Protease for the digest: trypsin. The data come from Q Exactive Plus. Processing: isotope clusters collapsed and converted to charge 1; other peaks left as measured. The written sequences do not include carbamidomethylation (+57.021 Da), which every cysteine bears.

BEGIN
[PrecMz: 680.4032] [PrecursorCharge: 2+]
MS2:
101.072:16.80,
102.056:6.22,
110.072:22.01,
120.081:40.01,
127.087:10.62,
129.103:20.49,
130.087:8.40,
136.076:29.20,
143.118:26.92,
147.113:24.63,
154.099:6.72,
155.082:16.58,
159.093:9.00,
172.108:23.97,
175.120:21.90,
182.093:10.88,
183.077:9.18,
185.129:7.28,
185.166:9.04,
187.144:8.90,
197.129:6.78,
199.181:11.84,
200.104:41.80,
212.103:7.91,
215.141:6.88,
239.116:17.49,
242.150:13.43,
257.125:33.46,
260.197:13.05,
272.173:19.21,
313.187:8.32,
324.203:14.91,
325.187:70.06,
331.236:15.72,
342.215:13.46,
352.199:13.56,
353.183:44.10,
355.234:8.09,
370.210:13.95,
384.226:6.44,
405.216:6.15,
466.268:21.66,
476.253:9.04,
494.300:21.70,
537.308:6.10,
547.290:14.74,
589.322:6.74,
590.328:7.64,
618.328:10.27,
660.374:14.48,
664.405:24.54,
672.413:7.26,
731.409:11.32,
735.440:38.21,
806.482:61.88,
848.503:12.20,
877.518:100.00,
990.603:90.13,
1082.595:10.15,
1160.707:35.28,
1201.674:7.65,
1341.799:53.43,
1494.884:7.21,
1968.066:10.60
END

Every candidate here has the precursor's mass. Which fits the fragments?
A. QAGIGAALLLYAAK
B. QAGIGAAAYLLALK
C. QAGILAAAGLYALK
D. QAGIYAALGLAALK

Answer: C

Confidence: almost certain, 99%
Ion assignments:
101.072 → a1
129.103 → y1-H2O
130.087 → y1-NH3
136.076 → immonium Y
147.113 → y1
172.108 → a2
182.093 → b2-H2O
183.077 → b2-NH3
185.129 → internal LA
200.104 → b2
239.116 → b3-H2O
242.150 → internal AGI
257.125 → b3
260.197 → y2
313.187 → internal AAGL
331.236 → y3
342.215 → a4
352.199 → b4-H2O
353.183 → b4-NH3
355.234 → internal AGIL
370.210 → b4
405.216 → internal AGLY
466.268 → b5-NH3
494.300 → y4
537.308 → b6-NH3
664.405 → y6
735.440 → y7
806.482 → y8
848.503 → b10-H2O
877.518 → y9
990.603 → y10
1082.595 → b12-H2O
1160.707 → y12